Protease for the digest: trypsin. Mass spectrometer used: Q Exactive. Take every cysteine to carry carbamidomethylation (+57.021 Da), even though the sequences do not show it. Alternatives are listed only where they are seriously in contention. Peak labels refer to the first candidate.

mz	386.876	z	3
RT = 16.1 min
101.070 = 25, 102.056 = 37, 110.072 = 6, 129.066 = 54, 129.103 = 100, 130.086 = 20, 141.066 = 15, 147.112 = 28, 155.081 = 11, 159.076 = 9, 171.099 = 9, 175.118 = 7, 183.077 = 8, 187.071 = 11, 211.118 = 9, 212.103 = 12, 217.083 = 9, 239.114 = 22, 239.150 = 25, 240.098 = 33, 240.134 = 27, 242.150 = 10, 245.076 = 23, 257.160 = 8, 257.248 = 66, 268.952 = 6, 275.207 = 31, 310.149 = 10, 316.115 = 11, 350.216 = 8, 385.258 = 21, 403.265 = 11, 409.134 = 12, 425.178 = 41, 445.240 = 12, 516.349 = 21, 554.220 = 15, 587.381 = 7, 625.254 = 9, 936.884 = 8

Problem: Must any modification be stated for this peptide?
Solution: No modification to report.

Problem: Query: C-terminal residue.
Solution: K = lysine.

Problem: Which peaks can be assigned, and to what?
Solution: 147.112 is y1; 275.207 is y2; 403.265 is y3; 516.349 is y4; 587.381 is y5; 129.103 is y1-H2O; 130.086 is y1-NH3; 385.258 is y3-H2O; 239.114 is b2-H2O; 240.098 is b2-NH3; 310.149 is b3-H2O; 425.178 is b4-H2O; 554.220 is b5-H2O; 625.254 is b6-H2O; 101.070 is a1; 316.115 is internal ADE; 102.056 is imm(E)

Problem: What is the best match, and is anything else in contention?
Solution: QQADEALQKK
Confidence: 0.99

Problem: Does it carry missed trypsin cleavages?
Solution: The count is 1, after K9.

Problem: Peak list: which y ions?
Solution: y1, y2, y3, y4 and y5.

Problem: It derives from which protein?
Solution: S46 family peptidase (FUT82_12200, A0A0B7GRI3, Treponema phagedenis), residues 149 to 158.

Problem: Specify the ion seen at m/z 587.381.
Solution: Ion: y5. m/z: 587.381. Corresponds to the last 5 residues (ALQKK), charge 1+.